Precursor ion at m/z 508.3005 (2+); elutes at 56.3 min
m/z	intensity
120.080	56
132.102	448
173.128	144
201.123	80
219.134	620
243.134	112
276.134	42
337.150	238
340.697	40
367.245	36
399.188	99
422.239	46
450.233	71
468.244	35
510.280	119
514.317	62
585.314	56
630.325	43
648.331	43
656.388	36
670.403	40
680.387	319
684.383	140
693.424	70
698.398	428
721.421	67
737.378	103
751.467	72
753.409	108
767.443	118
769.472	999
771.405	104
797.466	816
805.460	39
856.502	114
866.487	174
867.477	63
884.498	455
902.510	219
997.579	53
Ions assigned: a7 (769.472), b7 (797.466), y2 (219.134), b8 (884.498), y1 (132.102), b6 (698.398), b6-H2O (680.387), y8 (902.510), b8-H2O (866.487), internal PRFPSV (684.383), a8 (856.502), y2-H2O (201.123), b8-NH3 (867.477), b4 (514.317), internal PRFPS (585.314), immonium F (120.080), a6 (670.403), b6-H2O++ (340.697), y7 (805.460), b3 (367.245)
Leading candidate: LPRFPSVSL (confidence 0.99)
Modified residues: none
Elemental formula: C48H78N12O12
Error: +0.2 ppm
Cleavages seen: 7 of 8
Protein: Proline-rich protein 4 (PRR4, Q16378)
Position in protein: 104-112
Taxon: Homo sapiens
Measured neutral mass: 1014.586 Da
Residues the ladder does not order: P5-S6

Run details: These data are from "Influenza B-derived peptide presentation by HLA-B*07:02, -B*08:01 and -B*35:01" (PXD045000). The sample material stems from Homo sapiens. The peptides were measured without protease digestion. Instrument: Q Exactive.